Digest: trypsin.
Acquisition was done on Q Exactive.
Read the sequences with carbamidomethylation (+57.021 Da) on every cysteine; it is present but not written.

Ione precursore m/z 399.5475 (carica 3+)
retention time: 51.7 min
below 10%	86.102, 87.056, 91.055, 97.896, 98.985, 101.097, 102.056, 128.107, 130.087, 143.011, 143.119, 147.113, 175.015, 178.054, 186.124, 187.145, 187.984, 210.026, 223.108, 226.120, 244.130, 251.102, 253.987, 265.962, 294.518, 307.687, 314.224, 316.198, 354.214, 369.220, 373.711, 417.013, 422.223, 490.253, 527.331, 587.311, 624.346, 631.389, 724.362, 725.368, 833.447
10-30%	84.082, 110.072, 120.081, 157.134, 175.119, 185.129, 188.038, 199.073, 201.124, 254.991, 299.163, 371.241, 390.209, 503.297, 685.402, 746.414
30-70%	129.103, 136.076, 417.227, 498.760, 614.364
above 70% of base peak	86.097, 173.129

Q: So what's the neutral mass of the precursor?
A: 1195.621 Da, from (m/z − 1.00728) × 3.

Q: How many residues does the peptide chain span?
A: A total of 10 residues.

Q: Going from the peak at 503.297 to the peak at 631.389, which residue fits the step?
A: The residue matching the gap of 128.092 is lysine (K), residue mass 128.095.

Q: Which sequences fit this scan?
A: SIYSDKLQSR
Probability: 0.99
Lower-ranked matches: none

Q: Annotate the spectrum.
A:
173.129 → a2
86.097 → imm(L/I)
614.364 → y5-17
136.076 → imm(Y)
498.760 → y8^2
417.227 → y7^2
503.297 → y4
175.119 → y1
84.082 → imm(K-17)
390.209 → y3
746.414 → y6
201.124 → b2
833.447 → y7
631.389 → y5
244.130 → int DK
373.711 → y6^2
316.198 → y5^2
223.108 → int YS-28
307.687 → y5-17^2
251.102 → int YS

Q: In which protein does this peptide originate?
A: Polyadenylate-binding protein-interacting protein 7 (CID7, O64843), residues 379 to 388 (not unique: other genes encoding it, 4).

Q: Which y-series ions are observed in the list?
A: y1, y3, y4, y5, y6, y7 and y8.

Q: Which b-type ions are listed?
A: b2.